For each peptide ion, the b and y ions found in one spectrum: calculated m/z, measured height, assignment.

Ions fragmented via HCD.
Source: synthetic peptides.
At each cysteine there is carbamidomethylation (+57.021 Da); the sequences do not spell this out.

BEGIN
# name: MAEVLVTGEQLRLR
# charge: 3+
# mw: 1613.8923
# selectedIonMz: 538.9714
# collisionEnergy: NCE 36
m/z (Th)	norm. int.	annotation
1071.627	5.00	y_9
972.559	18.01	y_8
871.511	6.00	y_7
742.433	60.99	y_13 2+
720.898	2.00	b_13 2+
706.915	68.99	y_12 2+
642.393	58.01	y_11 2+
592.859	100.00	y_10 2+
536.317	62.01	y_9 2+
486.783	37.99	y_8 2+
436.259	12.00	y_7 2+
431.196	2.00	b_4
343.227	9.00	y_5 2+
332.127	37.01	b_3
288.203	6.00	y_2
203.085	40.99	b_2
175.119	23.00	y_1
END

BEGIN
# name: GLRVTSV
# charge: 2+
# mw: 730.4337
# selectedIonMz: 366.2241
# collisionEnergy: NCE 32
m/z (Th)	norm. int.	annotation
614.362	77.98	b_6
561.336	37.01	y_5
527.330	54.00	b_5
426.282	22.00	b_4
327.214	83.98	b_3
306.166	2.00	y_3
264.169	3.00	b_5 2+
205.118	64.99	y_2
171.113	11.00	b_2
118.086	100.00	y_1
END

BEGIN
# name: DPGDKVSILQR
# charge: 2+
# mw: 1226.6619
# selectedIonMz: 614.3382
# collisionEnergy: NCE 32
m/z (Th)	norm. int.	annotation
1015.589	4.00	y_9
958.568	3.00	y_8
843.541	4.00	y_7
715.446	13.00	y_6
616.378	18.01	y_5
556.825	100.00	y_10 2+
529.346	2.00	y_4
508.298	5.00	y_9 2+
479.788	2.00	y_8 2+
422.274	2.00	y_7 2+
416.262	3.00	y_3
385.135	3.00	b_4
303.178	1.00	y_2
270.108	5.00	b_3
213.087	1.00	b_2
175.119	4.00	y_1
END

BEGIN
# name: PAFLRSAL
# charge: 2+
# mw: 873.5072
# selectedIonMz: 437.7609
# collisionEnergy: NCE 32
m/z (Th)	norm. int.	annotation
777.462	100.00	y_7
743.420	3.00	b_7
706.425	83.98	y_6
672.383	1.00	b_6
559.356	17.00	y_5
446.272	9.00	y_4
429.250	3.00	b_4
372.214	1.00	b_7 2+
336.695	2.00	b_6 2+
316.166	3.00	b_3
203.139	1.00	y_2
169.097	25.00	b_2
132.102	7.00	y_1
END

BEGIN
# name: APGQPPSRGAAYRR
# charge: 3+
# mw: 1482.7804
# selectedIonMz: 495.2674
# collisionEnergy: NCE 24
m/z (Th)	norm. int.	annotation
706.879	8.00	y_13 2+
658.353	40.99	y_12 2+
655.342	6.00	b_13 2+
629.842	5.00	y_11 2+
565.812	100.00	y_10 2+
517.286	4.00	y_9 2+
354.177	24.00	b_4
226.119	1.00	b_3
175.119	5.00	y_1
169.097	7.00	b_2
END

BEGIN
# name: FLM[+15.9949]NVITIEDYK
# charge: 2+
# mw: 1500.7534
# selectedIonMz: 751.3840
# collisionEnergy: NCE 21
m/z (Th)	norm. int.	annotation
1241.608	22.00	y_10
1192.592	3.00	b_10
1094.573	28.00	y_9
1077.565	3.00	b_9
980.530	10.00	y_8
948.522	4.00	b_8
881.461	95.02	y_7
835.438	5.00	b_7
768.377	50.98	y_6
734.391	17.00	b_6
677.850	13.00	y_11 2+
667.330	13.00	y_5
621.307	100.00	b_5
554.246	22.00	y_4
522.238	9.00	b_4
425.203	10.00	y_3
408.195	16.00	b_3
310.176	15.00	y_2
261.160	16.00	b_2
147.113	4.00	y_1
END

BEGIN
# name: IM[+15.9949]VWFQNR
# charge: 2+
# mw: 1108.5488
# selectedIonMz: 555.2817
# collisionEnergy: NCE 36
m/z (Th)	norm. int.	annotation
996.472	6.00	y_7
849.437	100.00	y_6
750.368	75.98	y_5
564.289	37.99	y_4
417.220	11.00	y_3
360.195	7.00	b_3
289.162	6.00	y_2
261.127	39.99	b_2
175.119	9.00	y_1
END